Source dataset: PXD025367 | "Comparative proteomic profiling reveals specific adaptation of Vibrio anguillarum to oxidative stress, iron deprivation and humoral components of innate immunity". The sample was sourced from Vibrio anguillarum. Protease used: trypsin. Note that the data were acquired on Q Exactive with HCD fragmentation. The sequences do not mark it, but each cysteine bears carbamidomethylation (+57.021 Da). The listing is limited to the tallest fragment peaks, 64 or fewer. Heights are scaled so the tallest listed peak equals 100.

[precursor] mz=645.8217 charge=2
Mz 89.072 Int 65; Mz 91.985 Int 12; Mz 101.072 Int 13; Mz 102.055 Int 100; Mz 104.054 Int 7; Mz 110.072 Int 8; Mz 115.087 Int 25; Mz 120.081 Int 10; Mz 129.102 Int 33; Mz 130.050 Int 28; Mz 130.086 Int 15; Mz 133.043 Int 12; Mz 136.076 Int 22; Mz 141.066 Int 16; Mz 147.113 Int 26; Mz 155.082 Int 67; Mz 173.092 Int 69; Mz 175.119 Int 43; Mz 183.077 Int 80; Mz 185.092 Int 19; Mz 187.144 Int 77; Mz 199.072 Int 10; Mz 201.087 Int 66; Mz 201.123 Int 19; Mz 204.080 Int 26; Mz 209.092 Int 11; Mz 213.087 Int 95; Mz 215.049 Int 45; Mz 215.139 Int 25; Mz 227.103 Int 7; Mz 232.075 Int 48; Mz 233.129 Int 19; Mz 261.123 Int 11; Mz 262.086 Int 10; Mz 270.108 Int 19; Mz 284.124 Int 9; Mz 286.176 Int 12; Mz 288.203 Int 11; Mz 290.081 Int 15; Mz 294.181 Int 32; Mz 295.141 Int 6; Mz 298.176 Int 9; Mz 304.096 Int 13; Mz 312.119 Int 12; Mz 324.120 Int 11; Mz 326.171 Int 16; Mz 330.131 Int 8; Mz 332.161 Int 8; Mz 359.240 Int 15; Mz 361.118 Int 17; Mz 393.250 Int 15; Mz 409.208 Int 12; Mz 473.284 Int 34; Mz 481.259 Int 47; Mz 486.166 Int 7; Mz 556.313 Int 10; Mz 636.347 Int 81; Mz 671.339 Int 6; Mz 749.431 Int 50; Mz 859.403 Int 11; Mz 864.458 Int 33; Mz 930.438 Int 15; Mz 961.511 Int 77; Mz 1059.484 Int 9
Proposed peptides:
  EAEPDIYNAIR (almost certain, 99%)
Mods: none
Formula: C56H87N15O20
Share of listed intensity explained: 51%
Protein match: Phosphoenolpyruvate carboxykinase (ATP) (pckA, A0A191W0T9)
Taxon: Vibrio anguillarum
Measured neutral mass: 1289.629 Da
Assignments:
ion	m/z
a1	102.055
Y immonium	136.076
a2	173.092
y1	175.119
b2-H2O	183.077
internal-PD-CO	185.092
b2	201.087
internal-EP-H2O	209.092
internal-PD	213.087
internal-EP	227.103
y2	288.203
b3-H2O	312.119
internal-PDI	326.171
b3	330.131
y3	359.240
y4	473.284
y8^2	481.259
y5	636.347
y6	749.431
y7	864.458
y8	961.511